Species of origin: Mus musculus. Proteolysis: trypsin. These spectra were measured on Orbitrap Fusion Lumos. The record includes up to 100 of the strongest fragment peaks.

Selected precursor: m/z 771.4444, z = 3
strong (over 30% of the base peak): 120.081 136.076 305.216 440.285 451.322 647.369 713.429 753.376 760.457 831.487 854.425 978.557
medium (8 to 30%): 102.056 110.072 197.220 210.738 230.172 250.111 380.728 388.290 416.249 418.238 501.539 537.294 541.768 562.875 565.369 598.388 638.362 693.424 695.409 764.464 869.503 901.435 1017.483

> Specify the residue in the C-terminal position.
Residue: lysine (K).

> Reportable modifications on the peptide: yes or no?
Yes - a TMTpro tag on the N-terminus and a TMTpro tag on K15.

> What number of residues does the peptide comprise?
It contains 15 residues.

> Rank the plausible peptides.
[+304.2071]-VNEIAFINTLEAQNK[+304.2071] (confident, 99%)

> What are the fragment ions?
451.322 [y1], 565.369 [y2], 693.424 [y3], 764.464 [y4], 647.369 [b3], 760.457 [b4], 831.487 [b5], 978.557 [b6], 102.056 [E immonium], 120.081 [F immonium], 305.216 [tag ion]

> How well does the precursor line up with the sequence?
The expected m/z is 771.4417, making the error +3.5 ppm.